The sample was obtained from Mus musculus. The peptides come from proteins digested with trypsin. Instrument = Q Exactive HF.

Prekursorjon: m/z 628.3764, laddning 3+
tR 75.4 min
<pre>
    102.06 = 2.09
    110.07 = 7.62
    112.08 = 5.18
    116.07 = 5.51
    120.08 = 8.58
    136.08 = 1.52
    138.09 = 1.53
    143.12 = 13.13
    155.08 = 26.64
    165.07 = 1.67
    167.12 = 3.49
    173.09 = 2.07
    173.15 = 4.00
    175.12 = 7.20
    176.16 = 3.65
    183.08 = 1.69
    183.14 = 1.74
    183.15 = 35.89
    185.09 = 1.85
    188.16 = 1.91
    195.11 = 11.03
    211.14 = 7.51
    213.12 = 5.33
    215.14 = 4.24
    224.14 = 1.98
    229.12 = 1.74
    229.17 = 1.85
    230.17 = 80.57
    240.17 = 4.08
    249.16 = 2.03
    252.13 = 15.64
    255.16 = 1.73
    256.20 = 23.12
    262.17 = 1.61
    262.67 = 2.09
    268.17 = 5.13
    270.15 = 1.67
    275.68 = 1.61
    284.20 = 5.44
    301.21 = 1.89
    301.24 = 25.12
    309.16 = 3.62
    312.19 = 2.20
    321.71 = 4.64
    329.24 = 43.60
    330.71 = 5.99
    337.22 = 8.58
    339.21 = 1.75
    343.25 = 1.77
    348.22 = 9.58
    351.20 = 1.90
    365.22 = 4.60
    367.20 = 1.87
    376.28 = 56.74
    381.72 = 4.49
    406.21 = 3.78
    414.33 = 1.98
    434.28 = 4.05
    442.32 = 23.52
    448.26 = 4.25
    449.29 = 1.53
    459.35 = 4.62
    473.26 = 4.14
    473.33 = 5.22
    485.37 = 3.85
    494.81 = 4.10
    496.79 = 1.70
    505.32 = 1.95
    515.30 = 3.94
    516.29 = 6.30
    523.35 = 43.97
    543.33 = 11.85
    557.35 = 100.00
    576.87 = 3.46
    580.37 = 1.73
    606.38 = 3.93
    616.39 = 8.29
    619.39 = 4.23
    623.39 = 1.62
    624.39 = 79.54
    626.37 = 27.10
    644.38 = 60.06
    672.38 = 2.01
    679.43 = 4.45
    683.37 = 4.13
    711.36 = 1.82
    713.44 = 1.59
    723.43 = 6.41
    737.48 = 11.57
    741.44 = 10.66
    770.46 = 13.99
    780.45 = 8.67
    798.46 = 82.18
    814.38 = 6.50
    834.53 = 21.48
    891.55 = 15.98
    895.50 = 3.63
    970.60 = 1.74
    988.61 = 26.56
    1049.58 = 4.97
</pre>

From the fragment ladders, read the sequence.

Taking the precursor at m/z 628.3764 with its charge of 3+, we get a neutral mass of 1882.107 Da.

The y series is read from the C-terminus and starts from water plus a proton (19.018):
y1 376.28: +357.26 = K(+229.16)
y2 523.35: +147.07 = F
y3 624.39: +101.04 = T
y4 737.48: +113.09 = L/I
y5 834.53: +97.05 = P
y6 891.55: +57.02 = G
y7 988.61: +97.06 = P
From the last y ion to the intact peptide (MH+): 894.50 = a gap (residues unknown)

The b series is read from the N-terminus and starts from a proton (1.007):
b1 329.24: +328.23 = V with the terminal +229.16
b2 442.32: +113.08 = L/I
b3 557.35: +115.03 = D
b4 644.38: +87.03 = S
b5 741.44: +97.06 = P
b6 798.46: +57.02 = G
b7 895.50: +97.04 = P
b9 1049.58: +154.08 = a gap that may be G + P (this step gives no order)

The peptide in the match is (tmt)-VLDSPGPPGPITFK(tmt), at 1882.097 Da by calculation. Telling L from I takes more than these masses.

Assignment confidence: secure, 99%
What each peak is: y1 376.28, y2 523.35, y3 624.39, y4 737.48, y5 834.53, y6 891.55, y7 988.61, y7^2 494.81, y8^2 543.33, b1 329.24, b2 442.32, b3 557.35, b4 644.38, b5 741.44, b6 798.46, b7 895.50, b9 1049.58, y3-18 606.38, y7-18 970.60, b4-18 626.37, b5-18 723.43, b6-18 780.45, a1 301.24, a2 414.33, a4 616.39, a5 713.44, a6 770.46, internal PG 155.08, internal PP-28 167.12, internal PI-28 183.15, internal SP 185.09, internal PP 195.11, internal PI 211.14, internal IT 215.14, internal LD 229.12, internal PGP 252.13, internal GPI 268.17, internal GPPG 309.16, internal PIT 312.19, internal PGPI 365.22, internal PGPPG 406.21, imm(F) 120.08, intact tag 230.17